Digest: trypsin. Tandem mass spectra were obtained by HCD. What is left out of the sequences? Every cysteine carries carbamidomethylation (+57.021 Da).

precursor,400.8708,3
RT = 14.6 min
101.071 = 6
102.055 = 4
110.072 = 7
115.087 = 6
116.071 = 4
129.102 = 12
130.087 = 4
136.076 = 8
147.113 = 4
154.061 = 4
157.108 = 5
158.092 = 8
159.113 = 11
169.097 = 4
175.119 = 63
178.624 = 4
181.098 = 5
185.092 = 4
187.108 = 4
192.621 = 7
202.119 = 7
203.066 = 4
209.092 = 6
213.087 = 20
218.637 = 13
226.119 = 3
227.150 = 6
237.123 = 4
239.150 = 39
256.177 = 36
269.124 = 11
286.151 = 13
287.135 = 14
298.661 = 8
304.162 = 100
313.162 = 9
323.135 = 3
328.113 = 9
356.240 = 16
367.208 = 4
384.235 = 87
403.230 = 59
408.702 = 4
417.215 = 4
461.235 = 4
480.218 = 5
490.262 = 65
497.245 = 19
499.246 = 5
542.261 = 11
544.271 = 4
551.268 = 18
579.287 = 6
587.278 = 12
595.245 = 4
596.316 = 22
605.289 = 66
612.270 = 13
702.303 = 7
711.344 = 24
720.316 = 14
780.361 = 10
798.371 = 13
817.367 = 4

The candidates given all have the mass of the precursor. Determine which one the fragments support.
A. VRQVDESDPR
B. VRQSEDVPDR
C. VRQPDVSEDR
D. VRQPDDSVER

Final answer: D, VRQPDDSVER. Compare the matched b and y ions: 6 for A, 6 for B, 10 for C and 16 for D.

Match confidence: confident, 99%
Ions assigned: {"y1": 175.119, "y2": 304.162, "y3": 403.230, "y3++": 202.119, "y4": 490.262, "y5": 605.289, "y6": 720.316, "y7": 817.367, "y9++": 551.268, "b2": 256.177, "b3": 384.235, "b3++": 192.621, "b5": 596.316, "b5++": 298.661, "b6": 711.344, "b7": 798.371, "y1-H2O": 157.108, "y1-NH3": 158.092, "y2-H2O": 286.151, "y2-NH3": 287.135, "y4-NH3++": 237.123, "y5-H2O": 587.278, "y6-H2O": 702.303, "y9-H2O++": 542.261, "b2-NH3": 239.150, "b3-NH3": 367.208, "b5-NH3": 579.287, "b7-H2O": 780.361, "a3": 356.240, "int. SV-CO": 159.113, "int. SV-H2O": 169.097, "int. PD-CO": 185.092, "int. SV": 187.108, "int. DS": 203.066, "int. PD": 213.087, "int. QP": 226.119, "int. PDD": 328.113, "int. RQPD": 497.245, "imm Q": 101.071, "imm E": 102.055}